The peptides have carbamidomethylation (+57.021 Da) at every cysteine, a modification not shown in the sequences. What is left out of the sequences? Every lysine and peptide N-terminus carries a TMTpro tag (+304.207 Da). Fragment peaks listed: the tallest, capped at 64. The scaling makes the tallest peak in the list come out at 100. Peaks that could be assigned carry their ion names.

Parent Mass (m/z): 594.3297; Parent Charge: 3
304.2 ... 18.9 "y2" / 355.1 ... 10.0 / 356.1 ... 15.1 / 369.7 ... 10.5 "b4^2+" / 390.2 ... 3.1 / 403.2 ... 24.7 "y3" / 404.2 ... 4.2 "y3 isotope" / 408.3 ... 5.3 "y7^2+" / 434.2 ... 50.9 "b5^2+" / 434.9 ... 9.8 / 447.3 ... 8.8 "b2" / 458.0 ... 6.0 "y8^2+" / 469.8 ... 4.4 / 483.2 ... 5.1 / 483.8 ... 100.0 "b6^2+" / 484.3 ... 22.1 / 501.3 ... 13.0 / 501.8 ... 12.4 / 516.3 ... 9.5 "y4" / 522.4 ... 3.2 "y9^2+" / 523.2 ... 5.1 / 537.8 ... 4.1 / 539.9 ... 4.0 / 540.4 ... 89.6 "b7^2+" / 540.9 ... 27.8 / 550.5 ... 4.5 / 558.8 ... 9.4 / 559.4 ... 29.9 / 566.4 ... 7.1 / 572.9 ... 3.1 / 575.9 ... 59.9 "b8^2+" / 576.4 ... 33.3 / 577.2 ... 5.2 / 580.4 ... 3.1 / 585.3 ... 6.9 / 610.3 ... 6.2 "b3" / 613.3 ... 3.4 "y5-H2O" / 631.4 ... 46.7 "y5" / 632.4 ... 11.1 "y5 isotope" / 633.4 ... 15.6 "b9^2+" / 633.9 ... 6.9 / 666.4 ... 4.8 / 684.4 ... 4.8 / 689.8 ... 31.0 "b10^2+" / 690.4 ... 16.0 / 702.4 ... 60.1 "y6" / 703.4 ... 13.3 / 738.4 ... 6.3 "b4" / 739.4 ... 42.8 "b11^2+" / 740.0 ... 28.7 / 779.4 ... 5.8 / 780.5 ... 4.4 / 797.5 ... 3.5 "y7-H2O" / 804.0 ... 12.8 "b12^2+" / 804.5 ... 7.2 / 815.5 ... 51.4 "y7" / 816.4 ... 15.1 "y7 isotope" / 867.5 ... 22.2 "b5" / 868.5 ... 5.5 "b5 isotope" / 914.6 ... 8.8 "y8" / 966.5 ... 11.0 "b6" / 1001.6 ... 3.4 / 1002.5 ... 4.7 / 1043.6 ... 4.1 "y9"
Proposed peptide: AAYQEVIADLVER
How sure: very high, 99%
Formula: C73[13C]7H130N18[15N]2O25; Calculated monoisotopic mass: 1779.9692 Da; Precursor error: -1.1 ppm; Explained intensity: 69%; Cleavages seen: 11 of 12; Precursor neutral mass: 1779.967 Da

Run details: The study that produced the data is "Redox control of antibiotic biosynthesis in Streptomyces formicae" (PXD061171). Biological source: Streptomyces formicae. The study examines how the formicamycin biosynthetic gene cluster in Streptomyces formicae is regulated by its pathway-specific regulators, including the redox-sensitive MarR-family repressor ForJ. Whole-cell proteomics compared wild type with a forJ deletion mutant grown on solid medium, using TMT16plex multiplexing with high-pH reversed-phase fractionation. Sample conditions: material: whole-cell biomass; medium: SFM agar; time: 5 days growth. Digestion enzyme: trypsin. The peptide ions were fragmented by CID; the mass spectrometer was Orbitrap Eclipse. The fragment scans are low resolution (about ±0.5 m/z).